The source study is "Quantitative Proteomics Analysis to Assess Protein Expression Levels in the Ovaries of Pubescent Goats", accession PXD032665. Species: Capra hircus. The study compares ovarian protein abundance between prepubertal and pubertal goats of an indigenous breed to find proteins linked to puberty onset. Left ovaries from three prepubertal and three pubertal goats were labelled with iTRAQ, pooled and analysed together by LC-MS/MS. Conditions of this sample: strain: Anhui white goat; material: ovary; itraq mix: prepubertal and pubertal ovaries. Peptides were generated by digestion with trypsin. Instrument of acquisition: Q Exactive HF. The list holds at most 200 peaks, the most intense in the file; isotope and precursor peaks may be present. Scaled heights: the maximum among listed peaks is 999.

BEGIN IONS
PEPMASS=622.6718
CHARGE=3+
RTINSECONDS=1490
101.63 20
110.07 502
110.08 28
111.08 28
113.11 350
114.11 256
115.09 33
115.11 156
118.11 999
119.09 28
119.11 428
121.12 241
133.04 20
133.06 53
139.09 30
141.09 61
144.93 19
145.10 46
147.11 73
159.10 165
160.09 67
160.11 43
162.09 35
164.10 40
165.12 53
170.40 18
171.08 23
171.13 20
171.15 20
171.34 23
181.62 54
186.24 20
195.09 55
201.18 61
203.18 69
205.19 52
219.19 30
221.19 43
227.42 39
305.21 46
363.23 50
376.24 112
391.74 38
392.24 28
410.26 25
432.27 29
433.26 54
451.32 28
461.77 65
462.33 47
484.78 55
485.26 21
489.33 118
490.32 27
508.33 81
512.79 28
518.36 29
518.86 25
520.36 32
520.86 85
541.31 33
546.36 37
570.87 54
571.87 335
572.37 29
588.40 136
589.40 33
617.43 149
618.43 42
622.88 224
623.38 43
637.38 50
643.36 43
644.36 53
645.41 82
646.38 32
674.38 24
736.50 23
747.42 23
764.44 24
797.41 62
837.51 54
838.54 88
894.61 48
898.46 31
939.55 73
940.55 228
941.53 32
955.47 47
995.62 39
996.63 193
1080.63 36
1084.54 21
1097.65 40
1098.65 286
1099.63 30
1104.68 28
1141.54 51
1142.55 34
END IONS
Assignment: [+304.2054]-ALVHGEGTC[+57.0215]E[+57.0215]K[+304.2054]
Match confidence: probable
Other candidates: -
Modified residues: an iTRAQ 8-plex tag on the N-terminus, carbamidomethylation on C9, carbamidomethylation on E10 and an iTRAQ 8-plex tag on K11
Theoretical neutral mass: 1864.9927 Da
Mass error: +0.5 ppm
Order taken from the database: none
Ions assigned: 110.07 [Imm-H], 111.08 [Imm-H isotope], 113.11 [tag reporter], 114.11 [tag reporter], 115.11 [tag reporter], 118.11 [tag reporter], 119.11 [tag reporter], 121.12 [tag reporter], 305.21 [tag ion], 363.23 [b4 2+], 376.24 [b1], 391.74 [b5 2+], 392.24 [b5 2+ isotope], 451.32 [y1], 484.78 [b7 2+], 489.33 [b2], 588.40 [b3], 589.40 [b3 isotope], 637.38 [y2], 797.41 [y3], 898.46 [y4], 955.47 [y5], 1084.54 [y6], 1141.54 [y7], 1142.55 [y7 isotope]